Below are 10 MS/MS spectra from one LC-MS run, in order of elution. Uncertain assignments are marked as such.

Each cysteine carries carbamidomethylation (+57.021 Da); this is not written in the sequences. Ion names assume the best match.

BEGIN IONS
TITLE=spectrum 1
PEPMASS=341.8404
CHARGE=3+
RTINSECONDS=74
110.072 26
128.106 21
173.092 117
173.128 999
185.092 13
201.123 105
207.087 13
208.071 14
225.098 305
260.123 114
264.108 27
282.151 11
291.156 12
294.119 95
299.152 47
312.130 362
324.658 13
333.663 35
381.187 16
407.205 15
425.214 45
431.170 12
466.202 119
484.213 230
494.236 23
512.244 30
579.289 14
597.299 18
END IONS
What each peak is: 225.098 [b2], 312.130 [b3], 425.214 [b4], 597.299 [b6], 299.152 [b6²⁺], 207.087 [b2-H2O], 294.119 [b3-H2O], 407.205 [b4-H2O], 579.289 [b6-H2O], 110.072 [immonium H]
Hits:
#1 HSSLATYSR as its M+2 isotope	90%
Calculated monoisotopic mass: 1020.4989 Da
Share of listed intensity explained: 33%

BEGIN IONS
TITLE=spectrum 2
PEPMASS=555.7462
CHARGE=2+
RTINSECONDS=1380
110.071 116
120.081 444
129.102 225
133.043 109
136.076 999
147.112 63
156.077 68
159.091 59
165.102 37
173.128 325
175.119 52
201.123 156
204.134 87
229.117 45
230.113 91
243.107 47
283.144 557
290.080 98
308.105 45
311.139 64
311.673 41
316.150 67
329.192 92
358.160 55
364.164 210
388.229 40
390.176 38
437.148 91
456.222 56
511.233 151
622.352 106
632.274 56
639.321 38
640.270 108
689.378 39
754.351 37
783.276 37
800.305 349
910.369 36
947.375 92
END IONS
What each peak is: 156.077 [y1], 243.107 [y2], 390.176 [y3], 632.274 [y6], 910.369 [y8], 201.123 [b2], 316.150 [b3], 173.128 [a2], 229.117 [int. LD], 110.071 [immonium H], 120.081 [immonium F], 136.076 [immonium Y]
Hits:
#1 SLDYGANFSH	85%
Calculated monoisotopic mass: 1109.4778 Da
Share of listed intensity explained: 44%

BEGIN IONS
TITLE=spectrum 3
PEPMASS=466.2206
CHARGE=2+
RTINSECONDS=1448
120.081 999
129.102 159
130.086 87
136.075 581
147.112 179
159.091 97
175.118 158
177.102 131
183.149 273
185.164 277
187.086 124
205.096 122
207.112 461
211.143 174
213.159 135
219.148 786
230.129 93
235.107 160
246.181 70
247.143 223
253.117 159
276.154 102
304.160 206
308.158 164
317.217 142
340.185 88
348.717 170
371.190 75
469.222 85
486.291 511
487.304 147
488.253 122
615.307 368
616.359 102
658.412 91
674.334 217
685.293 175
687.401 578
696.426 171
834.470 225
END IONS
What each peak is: nothing assigned
Hits: not identified

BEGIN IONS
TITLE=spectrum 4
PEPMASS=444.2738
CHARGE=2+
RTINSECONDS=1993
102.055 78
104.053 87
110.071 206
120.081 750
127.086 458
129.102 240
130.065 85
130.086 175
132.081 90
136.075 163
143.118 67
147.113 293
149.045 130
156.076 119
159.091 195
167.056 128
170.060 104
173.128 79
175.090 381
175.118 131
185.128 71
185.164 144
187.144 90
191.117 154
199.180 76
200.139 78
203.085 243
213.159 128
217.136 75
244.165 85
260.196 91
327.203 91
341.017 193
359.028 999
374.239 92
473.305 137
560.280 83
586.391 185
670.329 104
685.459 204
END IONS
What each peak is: 147.113 [y1], 260.196 [y2], 374.239 [y3], 473.305 [y4], 586.391 [y5], 685.459 [y6], 203.085 [b2], 129.102 [y1-H2O], 130.086 [y1-NH3], 175.090 [a2], 327.203 [int. LVN], 104.053 [immonium M]
Hits:
#1 AMVLVNLK	99%
Calculated monoisotopic mass: 886.5310 Da
Share of listed intensity explained: 30%

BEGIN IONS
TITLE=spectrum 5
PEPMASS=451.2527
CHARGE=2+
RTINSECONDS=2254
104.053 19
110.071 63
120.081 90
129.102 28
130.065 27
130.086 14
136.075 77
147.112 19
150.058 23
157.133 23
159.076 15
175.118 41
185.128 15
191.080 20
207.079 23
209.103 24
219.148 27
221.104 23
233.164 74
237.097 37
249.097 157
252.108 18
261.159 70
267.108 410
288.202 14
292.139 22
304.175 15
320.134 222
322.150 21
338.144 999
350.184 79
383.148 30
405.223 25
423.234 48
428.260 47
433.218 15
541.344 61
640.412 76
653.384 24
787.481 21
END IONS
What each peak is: 150.058 [y1], 207.079 [y2], 104.053 [immonium M]
Hits:
#1 KPWIAVGM	30%

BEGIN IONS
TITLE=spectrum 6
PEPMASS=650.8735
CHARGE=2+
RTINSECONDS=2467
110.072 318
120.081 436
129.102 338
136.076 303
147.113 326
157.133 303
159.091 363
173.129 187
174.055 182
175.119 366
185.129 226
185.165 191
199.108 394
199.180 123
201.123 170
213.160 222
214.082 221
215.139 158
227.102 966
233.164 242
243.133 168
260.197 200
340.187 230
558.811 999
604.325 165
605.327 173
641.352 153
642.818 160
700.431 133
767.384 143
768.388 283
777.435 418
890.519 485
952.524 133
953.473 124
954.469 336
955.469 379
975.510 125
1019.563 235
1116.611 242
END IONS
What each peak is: 147.113 [y1], 260.197 [y2], 777.435 [y7], 890.519 [y8], 1019.563 [y9], 1116.611 [y10], 558.811 [y10²⁺], 185.129 [b2], 129.102 [y1-H2O], 157.133 [a2], 340.187 [int. PEI], 641.352 [int. PEISTL]
Hits:
#1 IAPEISTLSELK	99%
Calculated monoisotopic mass: 1299.7286 Da
Share of listed intensity explained: 37%

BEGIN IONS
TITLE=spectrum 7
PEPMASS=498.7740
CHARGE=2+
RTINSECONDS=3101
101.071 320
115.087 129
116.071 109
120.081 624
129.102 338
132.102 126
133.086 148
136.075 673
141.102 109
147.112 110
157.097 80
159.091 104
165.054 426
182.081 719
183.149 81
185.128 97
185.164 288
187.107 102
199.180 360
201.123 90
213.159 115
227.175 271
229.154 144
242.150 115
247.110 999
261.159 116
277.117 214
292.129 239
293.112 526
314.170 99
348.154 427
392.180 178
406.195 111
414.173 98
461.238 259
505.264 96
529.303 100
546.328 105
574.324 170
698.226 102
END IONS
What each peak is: 182.081 [y1], 227.175 [b2], 574.324 [b5], 292.129 [y2-H2O], 293.112 [y2-NH3], 406.195 [y3-NH3], 199.180 [a2], 546.328 [a5], 314.170 [int. EAL], 348.154 [int. FEA], 461.238 [int. LFEA], 101.071 [immonium Q], 120.081 [immonium F], 136.075 [immonium Y]
Hits:
#1 LLFEALQY	60%

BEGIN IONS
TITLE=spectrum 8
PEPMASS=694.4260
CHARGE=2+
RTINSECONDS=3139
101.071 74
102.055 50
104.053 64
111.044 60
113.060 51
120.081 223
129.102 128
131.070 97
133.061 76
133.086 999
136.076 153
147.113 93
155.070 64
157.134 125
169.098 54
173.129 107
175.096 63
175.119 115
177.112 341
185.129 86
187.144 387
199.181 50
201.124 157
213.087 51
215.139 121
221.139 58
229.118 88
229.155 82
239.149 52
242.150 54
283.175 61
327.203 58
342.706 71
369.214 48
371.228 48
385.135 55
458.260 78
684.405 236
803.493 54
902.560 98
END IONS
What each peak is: 147.113 [y1], 803.493 [y7], 902.560 [y8], 185.129 [b2], 129.102 [y1-H2O], 369.214 [b4-H2O], 157.134 [a2], 102.055 [immonium E]
Hits:
#1 AITTVVTISEILK	80%

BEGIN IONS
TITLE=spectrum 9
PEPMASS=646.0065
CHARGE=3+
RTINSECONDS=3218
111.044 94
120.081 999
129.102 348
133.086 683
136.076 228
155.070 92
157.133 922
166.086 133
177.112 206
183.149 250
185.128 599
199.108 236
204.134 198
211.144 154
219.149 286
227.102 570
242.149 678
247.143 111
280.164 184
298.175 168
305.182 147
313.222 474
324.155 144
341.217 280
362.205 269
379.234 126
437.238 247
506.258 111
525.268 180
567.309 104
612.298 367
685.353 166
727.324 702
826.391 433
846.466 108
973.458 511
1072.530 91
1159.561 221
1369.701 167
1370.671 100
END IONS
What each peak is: 204.134 [y2], 305.182 [y3], 362.205 [y4], 525.268 [y5], 612.298 [y6], 727.324 [y7], 826.391 [y8], 973.458 [y9], 1072.530 [y10], 1159.561 [y11], 1369.701 [y13], 685.353 [y13²⁺], 185.128 [b2], 242.149 [b3], 341.217 [b4], 567.309 [b6], 129.102 [y1-H2O], 846.466 [b9-H2O], 157.133 [a2], 313.222 [a4], 183.149 [int. PL-CO], 199.108 [int. PE-CO], 211.144 [int. PL], 219.149 [int. VF-CO], 227.102 [int. PE], 247.143 [int. VF], 280.164 [int. PLS-H2O], 298.175 [int. PLS], 324.155 [int. PEP], 437.238 [int. PEPL], 120.081 [immonium F], 136.076 [immonium Y]
Hits:
#1 AIGVPEPLSVFVDSYGTGK	99%
Calculated monoisotopic mass: 1934.9989 Da
Share of listed intensity explained: 87%

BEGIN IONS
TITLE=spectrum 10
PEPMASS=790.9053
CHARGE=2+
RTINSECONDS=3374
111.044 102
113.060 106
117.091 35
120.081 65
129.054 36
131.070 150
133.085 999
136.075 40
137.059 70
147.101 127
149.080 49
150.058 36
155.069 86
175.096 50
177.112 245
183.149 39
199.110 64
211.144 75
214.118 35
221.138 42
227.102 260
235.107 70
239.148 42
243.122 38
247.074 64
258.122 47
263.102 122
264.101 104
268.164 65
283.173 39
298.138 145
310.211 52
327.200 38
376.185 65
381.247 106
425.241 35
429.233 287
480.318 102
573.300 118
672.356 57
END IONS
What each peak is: 150.058 [y1], 264.101 [y2], 573.300 [y5], 263.102 [b2], 376.185 [b3], 247.074 [y2-NH3], 235.107 [a2], 120.081 [immonium F]
Hits:
#1 DFLFGSLEVPLVNM	75%

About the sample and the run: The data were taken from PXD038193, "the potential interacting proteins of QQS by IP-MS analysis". The sample was prepared from Arabidopsis thaliana. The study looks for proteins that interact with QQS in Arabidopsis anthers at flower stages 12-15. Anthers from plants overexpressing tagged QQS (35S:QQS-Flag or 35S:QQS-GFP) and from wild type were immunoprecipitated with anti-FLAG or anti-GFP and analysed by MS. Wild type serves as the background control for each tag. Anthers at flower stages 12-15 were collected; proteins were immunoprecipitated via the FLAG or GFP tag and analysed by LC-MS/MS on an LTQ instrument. Conditions of this sample: material: anthers; time: flower stage 12-15; genotype: wild type; extract: anti-FLAG immunoprecipitation. The protease here was trypsin. Fragment spectra were generated by HCD and measured on LTQ.